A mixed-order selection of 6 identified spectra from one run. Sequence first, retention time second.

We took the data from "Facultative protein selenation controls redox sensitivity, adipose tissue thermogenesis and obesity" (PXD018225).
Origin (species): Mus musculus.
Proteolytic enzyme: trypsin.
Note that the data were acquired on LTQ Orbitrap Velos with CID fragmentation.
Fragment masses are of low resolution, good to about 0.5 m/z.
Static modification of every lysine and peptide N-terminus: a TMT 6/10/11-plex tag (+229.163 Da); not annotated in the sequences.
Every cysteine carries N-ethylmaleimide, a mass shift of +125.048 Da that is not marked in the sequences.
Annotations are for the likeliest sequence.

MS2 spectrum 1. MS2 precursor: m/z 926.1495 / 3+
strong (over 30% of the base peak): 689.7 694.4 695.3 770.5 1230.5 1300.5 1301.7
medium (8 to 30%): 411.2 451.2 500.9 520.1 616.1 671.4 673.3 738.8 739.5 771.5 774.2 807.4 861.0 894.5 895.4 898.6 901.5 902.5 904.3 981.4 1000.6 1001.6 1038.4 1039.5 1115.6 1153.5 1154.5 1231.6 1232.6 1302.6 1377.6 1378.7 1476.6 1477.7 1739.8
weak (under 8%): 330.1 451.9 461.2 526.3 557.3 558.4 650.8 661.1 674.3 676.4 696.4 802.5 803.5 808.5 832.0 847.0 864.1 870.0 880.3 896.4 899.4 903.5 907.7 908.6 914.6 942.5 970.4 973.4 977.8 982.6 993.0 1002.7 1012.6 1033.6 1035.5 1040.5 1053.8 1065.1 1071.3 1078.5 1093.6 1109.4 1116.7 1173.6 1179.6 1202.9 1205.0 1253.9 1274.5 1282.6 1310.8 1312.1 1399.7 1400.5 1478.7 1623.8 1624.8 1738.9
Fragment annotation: 411.2 = y(3), 451.2 = b(6) 2+, 500.9 = b(7) 2+, 526.3 = y(4), 557.3 = b(3), 650.8 = y(12) 2+, 671.4 = b(4), 676.4 = y(6)-H2O, 694.4 = y(6), 695.3 = y(6) M+1, 738.8 = b(11) 2+, 770.5 = b(5), 771.5 = b(5) M+1, 774.2 = y(14) 2+, 807.4 = y(7), 808.5 = y(7) M+1, 861.0 = b(13)-H2O 2+, 870.0 = b(13) 2+, 894.5 = y(8), 895.4 = y(8) M+1, 898.6 = b(14) 2+, 901.5 = b(6), 981.4 = y(9), 1000.6 = b(7), 1001.6 = b(7) M+1, 1038.4 = y(10), 1039.5 = y(10) M+1, 1115.6 = b(8), 1116.7 = b(8) M+1, 1153.5 = y(11), 1154.5 = y(11) M+1, 1230.5 = b(9), 1231.6 = b(9) M+1, 1282.6 = y(12)-H2O, 1300.5 = y(12), 1301.7 = b(22) 2+, 1377.6 = b(10), 1399.7 = y(13), 1400.5 = y(13) M+1, 1476.6 = b(11), 1477.7 = b(11) M+1, 1623.8 = b(12), 1624.8 = b(12) M+1, 1738.9 = b(13)
Interpretation: LTLNVMVDDFVFDGSSLPADVHR - 99%
RT: 140.3 min

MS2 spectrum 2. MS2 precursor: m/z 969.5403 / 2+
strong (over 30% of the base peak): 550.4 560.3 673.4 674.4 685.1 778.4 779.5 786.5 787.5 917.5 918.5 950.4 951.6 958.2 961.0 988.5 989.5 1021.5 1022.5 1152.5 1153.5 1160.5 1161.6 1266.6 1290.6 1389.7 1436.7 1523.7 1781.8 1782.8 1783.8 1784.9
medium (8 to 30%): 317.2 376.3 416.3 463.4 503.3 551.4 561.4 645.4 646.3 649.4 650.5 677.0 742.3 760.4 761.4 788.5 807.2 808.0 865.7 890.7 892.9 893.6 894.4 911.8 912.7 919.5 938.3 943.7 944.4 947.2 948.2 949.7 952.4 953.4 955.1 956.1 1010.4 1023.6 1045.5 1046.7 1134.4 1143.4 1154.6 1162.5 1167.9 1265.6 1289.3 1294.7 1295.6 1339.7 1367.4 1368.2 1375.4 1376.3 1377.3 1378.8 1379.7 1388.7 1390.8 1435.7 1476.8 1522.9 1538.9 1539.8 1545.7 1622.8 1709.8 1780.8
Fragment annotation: 317.2 = b(1), 376.3 = y(1), 416.3 = b(2), 463.4 = y(2), 503.3 = b(3), 550.4 = y(3), 551.4 = y(3) M+1, 560.3 = b(4), 561.4 = b(4) M+1, 645.4 = a(5), 649.4 = y(4), 673.4 = b(5), 674.4 = b(5) M+1, 760.4 = y(5)-H2O, 778.4 = y(5), 786.5 = b(6), 893.6 = y(6), 917.5 = b(7), 950.4 = y(7), 988.5 = b(8), 1021.5 = y(8), 1045.5 = b(9), 1152.5 = y(9), 1160.5 = b(10), 1265.6 = y(10), 1378.8 = y(11), 1388.7 = b(12), 1435.7 = y(12), 1522.9 = y(13)
Interpretation: SVSGLLMAGDEVSSK - 99%
RT: 62.3 min

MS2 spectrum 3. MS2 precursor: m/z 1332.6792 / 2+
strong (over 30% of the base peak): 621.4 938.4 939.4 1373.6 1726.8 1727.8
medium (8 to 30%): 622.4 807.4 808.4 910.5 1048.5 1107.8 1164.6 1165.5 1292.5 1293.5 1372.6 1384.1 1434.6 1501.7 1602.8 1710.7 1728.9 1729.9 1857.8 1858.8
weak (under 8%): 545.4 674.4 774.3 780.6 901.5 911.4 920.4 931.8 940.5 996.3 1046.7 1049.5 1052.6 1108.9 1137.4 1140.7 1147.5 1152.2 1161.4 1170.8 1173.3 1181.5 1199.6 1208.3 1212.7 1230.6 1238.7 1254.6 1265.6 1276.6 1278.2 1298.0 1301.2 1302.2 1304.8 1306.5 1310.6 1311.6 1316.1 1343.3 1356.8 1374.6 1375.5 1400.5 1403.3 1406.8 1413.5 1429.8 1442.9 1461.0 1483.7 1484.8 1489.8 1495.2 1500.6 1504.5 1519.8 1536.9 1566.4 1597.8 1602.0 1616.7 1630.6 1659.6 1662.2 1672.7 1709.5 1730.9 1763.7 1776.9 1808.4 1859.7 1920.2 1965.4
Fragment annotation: 621.4 = b(3), 622.4 = b(3) M+1, 674.4 = y(5), 807.4 = b(4), 808.4 = b(4) M+1, 901.5 = y(7), 910.5 = a(5), 938.4 = b(5), 939.4 = b(5) M+1, 1048.5 = y(8), 1049.5 = y(8) M+1, 1164.6 = b(7), 1292.5 = b(8), 1372.6 = y(11), 1483.7 = y(12)-NH3, 1484.8 = y(12)-NH3 M+1, 1616.7 = b(11), 1726.8 = y(14), 1763.7 = b(12), 1857.8 = y(15)
Interpretation: IYDWMPEQPNIFQVEQLER - 99%
RT: 126.0 min

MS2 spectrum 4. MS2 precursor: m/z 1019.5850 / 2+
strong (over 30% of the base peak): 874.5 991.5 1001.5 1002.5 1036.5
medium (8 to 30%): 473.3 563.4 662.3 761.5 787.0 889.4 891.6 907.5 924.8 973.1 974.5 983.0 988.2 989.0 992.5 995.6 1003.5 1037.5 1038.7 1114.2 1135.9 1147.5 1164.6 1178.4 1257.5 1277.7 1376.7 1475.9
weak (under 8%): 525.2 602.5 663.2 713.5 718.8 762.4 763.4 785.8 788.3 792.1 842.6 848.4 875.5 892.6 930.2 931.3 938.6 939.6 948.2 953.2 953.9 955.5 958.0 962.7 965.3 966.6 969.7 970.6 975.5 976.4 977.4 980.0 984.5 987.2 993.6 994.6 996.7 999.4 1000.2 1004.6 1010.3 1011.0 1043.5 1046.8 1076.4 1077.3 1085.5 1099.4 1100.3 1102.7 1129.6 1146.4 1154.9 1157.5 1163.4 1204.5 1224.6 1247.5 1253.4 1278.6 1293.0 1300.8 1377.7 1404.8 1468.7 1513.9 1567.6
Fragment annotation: 563.4 = b(3), 662.3 = b(4), 663.2 = b(4) M+1, 713.5 = y(6), 761.5 = b(5), 762.4 = b(5) M+1, 874.5 = b(6), 875.5 = b(6) M+1, 974.5 = a(7), 984.5 = b(7)-H2O, 1002.5 = b(7), 1003.5 = b(7) M+1, 1036.5 = y(9), 1037.5 = y(9) M+1, 1147.5 = y(10)-NH3, 1164.6 = y(10), 1277.7 = y(11), 1278.6 = y(11) M+1, 1376.7 = y(12), 1377.7 = y(12) M+1, 1475.9 = y(13)
Interpretation: FGEVVLQPPELTVQPR - 99%
RT: 94.0 min

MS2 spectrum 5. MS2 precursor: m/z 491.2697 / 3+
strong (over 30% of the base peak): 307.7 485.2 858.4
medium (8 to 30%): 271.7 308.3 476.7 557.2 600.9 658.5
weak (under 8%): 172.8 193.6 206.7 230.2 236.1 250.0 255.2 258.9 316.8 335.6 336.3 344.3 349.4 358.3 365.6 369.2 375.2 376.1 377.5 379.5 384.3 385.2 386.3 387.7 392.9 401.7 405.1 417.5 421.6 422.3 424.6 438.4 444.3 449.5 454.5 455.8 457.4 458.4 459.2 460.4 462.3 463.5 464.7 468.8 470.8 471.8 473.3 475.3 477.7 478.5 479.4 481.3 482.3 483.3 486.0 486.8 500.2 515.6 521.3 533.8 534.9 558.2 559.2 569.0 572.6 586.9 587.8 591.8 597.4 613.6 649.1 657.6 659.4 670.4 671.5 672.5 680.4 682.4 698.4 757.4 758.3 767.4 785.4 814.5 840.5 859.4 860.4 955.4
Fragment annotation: 193.6 = b(1) 2+, 255.2 = y(2)-NH3, 307.7 = b(3) 2+, 458.4 = b(6) 2+, 485.2 = precursor-H2O 3+, 500.2 = y(3), 557.2 = y(4), 558.2 = y(4) M+1, 597.4 = b(3)-NH3, 600.9 = b(8) 2+, 670.4 = y(5), 671.5 = y(5) M+1, 698.4 = b(4)-NH3, 757.4 = y(6), 758.3 = y(6) M+1, 785.4 = b(5)-NH3, 858.4 = y(7), 859.4 = y(7) M+1
Interpretation: RLDTSLGCPR - 99%
RT: 26.3 min

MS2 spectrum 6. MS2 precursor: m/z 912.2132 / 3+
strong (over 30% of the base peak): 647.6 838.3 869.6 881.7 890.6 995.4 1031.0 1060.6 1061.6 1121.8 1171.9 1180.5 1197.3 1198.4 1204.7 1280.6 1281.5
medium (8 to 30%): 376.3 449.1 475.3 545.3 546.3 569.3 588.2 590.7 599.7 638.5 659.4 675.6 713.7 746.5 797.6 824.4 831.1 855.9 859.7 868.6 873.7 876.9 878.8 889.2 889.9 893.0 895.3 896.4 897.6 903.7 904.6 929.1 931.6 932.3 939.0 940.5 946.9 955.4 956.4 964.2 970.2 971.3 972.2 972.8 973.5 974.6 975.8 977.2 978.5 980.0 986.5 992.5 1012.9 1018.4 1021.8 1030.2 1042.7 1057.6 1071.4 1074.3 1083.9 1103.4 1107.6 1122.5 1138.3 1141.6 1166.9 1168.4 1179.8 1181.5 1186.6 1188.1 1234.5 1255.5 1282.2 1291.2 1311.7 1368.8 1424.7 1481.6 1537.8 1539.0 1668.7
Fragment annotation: 376.3 = y(1), 475.3 = y(2), 569.3 = b(3), 588.2 = y(3), 675.6 = y(4), 746.5 = y(5), 797.6 = b(5), 838.3 = b(13) 2+, 855.9 = y(14) 2+, 859.7 = y(6), 881.7 = b(14) 2+, 973.5 = y(7), 974.6 = y(7) M+1, 995.4 = b(16) 2+, 1031.0 = b(17) 2+, 1060.6 = y(8), 1061.6 = y(8) M+1, 1074.3 = b(18) 2+, 1083.9 = y(18) 2+, 1121.8 = b(19)-H2O 2+, 1180.5 = b(20) 2+ or b(9)-H2O, 1311.7 = b(10), 1424.7 = b(11), 1537.8 = b(12), 1539.0 = b(12) M+1
Interpretation: LPEEVVQSSILLHSNLASLVK - 99%
RT: 133.2 min